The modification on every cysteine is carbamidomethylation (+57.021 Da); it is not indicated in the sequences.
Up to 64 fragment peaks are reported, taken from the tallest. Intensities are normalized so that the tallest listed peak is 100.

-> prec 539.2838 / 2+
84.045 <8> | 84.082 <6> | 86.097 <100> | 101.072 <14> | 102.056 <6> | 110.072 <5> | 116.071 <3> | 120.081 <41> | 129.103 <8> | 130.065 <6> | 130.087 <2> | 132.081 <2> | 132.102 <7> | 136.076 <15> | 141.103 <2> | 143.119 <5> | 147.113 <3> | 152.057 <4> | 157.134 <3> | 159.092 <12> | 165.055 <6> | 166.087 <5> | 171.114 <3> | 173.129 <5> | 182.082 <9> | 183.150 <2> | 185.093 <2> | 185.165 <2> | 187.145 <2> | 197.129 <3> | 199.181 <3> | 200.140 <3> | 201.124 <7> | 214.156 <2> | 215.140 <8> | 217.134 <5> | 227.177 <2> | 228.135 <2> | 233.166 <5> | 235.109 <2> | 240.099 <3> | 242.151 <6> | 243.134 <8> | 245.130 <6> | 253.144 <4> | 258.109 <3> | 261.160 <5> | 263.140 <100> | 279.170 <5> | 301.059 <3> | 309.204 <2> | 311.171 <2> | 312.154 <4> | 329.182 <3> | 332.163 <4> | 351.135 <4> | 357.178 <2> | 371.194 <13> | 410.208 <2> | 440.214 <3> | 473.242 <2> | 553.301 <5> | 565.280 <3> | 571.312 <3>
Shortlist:
  LEQISPFPF (prob. 65%)
  IEQLSPFPF (prob. 35%)
Annotated peaks, taking the likeliest candidate:
84.045	immonium E-H2O
86.097	immonium L/I
101.072	immonium Q
102.056	immonium E
120.081	immonium F
166.087	y1
173.129	int. IS-CO
185.093	int. SP
201.124	int. IS
214.156	int. QI-CO
215.140	a2
240.099	int. EQ-H2O
242.151	int. QI
243.134	b2
245.130	y2-H2O
258.109	int. EQ
263.140	y2
311.171	int. QIS-H2O
329.182	int. QIS
332.163	int. SPF
371.194	b3
410.208	y3
553.301	b5-H2O
571.312	b5

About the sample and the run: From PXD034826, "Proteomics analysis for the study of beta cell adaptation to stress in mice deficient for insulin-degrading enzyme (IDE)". Sample source (organism): Mus musculus. Proteins were proteolysed with trypsin. Spectrometer: timsTOF. The software merged each recognised isotope cluster into one peak at charge 1.